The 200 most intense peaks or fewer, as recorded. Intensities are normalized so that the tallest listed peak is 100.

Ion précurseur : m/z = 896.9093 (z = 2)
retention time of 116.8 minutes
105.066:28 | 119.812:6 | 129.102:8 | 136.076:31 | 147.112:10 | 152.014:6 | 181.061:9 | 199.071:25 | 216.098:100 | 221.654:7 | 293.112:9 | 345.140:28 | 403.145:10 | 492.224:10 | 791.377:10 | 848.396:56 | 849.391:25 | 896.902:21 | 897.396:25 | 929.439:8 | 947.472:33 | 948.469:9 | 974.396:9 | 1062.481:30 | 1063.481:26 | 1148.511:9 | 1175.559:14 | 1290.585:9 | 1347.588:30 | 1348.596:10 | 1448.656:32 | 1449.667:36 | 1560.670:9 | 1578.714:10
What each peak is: 147.112 (y1), 492.224 (y4), 791.377 (y7), 848.396 (y8), 947.472 (y9), 1062.481 (y10), 1175.559 (y11), 1290.585 (y12), 1448.656 (y14), 216.098 (b2), 345.140 (b3), 129.102 (y1-H2O), 929.439 (y9-H2O), 1560.670 (y15-NH3), 199.071 (b2-NH3), 896.902 (prec^2+), 403.145 (int. ETGD), 948.469 (y9 isotope), 1063.481 (y10 isotope), 1449.667 (y14 isotope)
Top hit: SQETGDLDVGGLQ[Deamidated]ETDK 0.99
Formula: C72H117N19O34
Calculated monoisotopic mass: 1791.8010 Da
Error: +1.7 ppm
Species: Homo sapiens
Neutral mass: 1791.804 Da
Order not fixed by the main ion series: S1-Q2, T4-G5, G11-Q13, E14-D16

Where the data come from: The specimen is from Homo sapiens. The enzyme used for digestion was trypsin. Fragmentation was carried out by HCD.